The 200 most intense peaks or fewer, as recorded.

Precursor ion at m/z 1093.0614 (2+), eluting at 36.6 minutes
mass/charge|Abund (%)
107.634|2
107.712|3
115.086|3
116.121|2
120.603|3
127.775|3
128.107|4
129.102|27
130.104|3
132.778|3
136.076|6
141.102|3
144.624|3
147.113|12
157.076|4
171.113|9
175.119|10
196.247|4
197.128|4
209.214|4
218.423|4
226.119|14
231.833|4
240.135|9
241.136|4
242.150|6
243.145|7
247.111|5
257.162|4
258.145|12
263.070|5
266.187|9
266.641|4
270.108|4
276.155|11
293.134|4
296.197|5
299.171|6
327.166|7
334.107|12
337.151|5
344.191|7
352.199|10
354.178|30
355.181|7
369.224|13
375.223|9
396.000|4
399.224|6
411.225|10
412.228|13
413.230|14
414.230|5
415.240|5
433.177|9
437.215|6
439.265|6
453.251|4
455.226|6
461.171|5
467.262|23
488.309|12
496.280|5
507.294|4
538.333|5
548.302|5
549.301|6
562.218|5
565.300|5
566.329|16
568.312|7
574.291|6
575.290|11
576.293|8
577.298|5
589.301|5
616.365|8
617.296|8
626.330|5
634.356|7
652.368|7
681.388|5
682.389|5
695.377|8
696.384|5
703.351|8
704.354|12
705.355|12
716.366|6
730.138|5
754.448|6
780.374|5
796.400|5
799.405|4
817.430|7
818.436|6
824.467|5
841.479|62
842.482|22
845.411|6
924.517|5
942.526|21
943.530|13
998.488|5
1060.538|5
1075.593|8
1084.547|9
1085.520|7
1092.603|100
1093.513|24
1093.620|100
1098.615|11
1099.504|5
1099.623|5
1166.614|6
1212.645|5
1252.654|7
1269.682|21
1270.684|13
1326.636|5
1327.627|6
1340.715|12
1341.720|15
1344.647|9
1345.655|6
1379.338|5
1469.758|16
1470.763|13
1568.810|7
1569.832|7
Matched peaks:
147.113 y(1)
276.155 y(2)
375.223 y(3)
488.309 y(4)
616.365 y(5)
841.479 y(7)
942.526 y(8)
1098.615 y(10)
1269.682 y(12)
1340.715 y(13)
1469.758 y(14)
399.224 b(3)
617.296 b(5)
716.366 b(6)
845.411 b(7)
1344.647 b(13)
129.102 y(1)-H2O
258.145 y(2)-H2O
924.517 y(8)-H2O
1252.654 y(12)-NH3
266.187 b(2)-H2O
652.368 b(6)-CH4SO
1326.636 b(13)-H2O
1327.627 b(13)-NH3
128.107 a(1)
589.301 a(5)
1084.547 precursor-NH3^2+
327.166 internal TPQ
334.107 internal DM[Oxidation]A
354.178 internal PQQ
433.177 internal DM[Oxidation]AV
455.226 internal TPQQ
467.262 internal PQQL
566.329 internal PQQLV
130.104 y(1)-H2O M+1
355.181 internal PQQ M+1
842.482 y(7) M+1
943.530 y(8) M+1
1099.623 y(10) M+1
1270.684 y(12) M+1
1341.720 y(13) M+1
1345.655 b(13) M+1
1470.763 y(14) M+1
Possible peptides:
#1 [Acetyl]-LKDM[Oxidation]AVEAGNGVTPQQLVEK: strong
Explained intensity: 42%
Bond coverage: 13 of 19
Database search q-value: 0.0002
Residues the ladder does not order: L1-D3, M4-A5, G9-N10, G11-V12, P14-Q15

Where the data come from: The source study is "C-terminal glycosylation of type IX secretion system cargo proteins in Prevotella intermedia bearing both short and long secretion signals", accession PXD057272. Sample species: Prevotella intermedia ATCC 25611 = DSM 20706. Sample details: strain: ATCC 25611; medium: brain-heart infusion and tryptic soy broth with hemin, vitamin K and cysteine; time: 24 h growth. For digestion, trypsin was used. MS instrument: Orbitrap Fusion Lumos.